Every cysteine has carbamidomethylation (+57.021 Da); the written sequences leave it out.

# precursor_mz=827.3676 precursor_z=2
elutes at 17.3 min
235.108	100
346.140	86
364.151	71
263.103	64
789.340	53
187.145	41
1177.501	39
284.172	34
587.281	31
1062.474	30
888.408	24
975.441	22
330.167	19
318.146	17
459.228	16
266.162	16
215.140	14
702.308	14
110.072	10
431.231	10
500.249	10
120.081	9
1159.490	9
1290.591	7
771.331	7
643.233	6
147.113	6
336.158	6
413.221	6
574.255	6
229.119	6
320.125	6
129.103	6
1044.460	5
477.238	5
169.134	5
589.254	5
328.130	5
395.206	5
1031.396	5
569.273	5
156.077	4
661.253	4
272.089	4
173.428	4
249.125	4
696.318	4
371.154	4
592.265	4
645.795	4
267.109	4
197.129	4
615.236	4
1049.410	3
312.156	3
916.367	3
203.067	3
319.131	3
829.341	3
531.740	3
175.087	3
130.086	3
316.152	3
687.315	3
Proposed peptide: DFTIDSSVSDSSEHK
Reliability: confident
Other candidates: none
Modified residues: none
Monoisotopic mass: 1652.7166 Da
Precursor error: +2.5 ppm
Backbone bonds with an ion: 12 of 14
Precursor neutral mass: 1652.721 Da
Specificity: one end was not made by the enzyme
Ions assigned: 110.072 [imm(H)]; 120.081 [imm(F)]; 129.103 [y1-H2O+]; 130.086 [y1-NH3+]; 147.113 [y1+]; 187.145 [int TI-CO]; 197.129 [int TI-H2O]; 203.067 [int DS]; 215.140 [int TI]; 229.119 [int ID]; 235.108 [a2+]; 249.125 [int FT]; 263.103 [b2+]; 266.162 [y2-H2O+]; 267.109 [int EH]; 284.172 [y2+]; 312.156 [int TID-H2O]; 316.152 [int IDS]; 330.167 [int TID]; 336.158 [a3+]; 346.140 [b3-H2O+]; 364.151 [b3+]; 395.206 [y3-H2O+]; 459.228 [b4-H2O+]; 477.238 [b4+]; 500.249 [y4+]; 531.740 [y10++]; 569.273 [y5-H2O+]; 574.255 [b5-H2O+]; 587.281 [y5+]; 589.254 [y11++]; 592.265 [b5+]; 645.795 [y12++]; 687.315 [y13-H2O++]; 696.318 [y13++]; 702.308 [y6+]; 771.331 [y7-H2O+]; 789.340 [y7+]; 888.408 [y8+]; 975.441 [y9+]; 1044.460 [y10-H2O+]; 1062.474 [y10+]; 1159.490 [y11-H2O+]; 1177.501 [y11+]; 1290.591 [y12+]

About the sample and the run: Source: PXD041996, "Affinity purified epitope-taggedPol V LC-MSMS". The sample was sourced from Arabidopsis thaliana. The sample: strain: T87 cell line; material: cultured cells; genotype: stably expressing 3xFLAG-10xHis-NRPE1 and GFP; extract: anti-FLAG affinity purified Pol V complex; medium: JPL3 medium. The protease here was trypsin. Mass spectrometer Q Exactive, fragmentation HCD.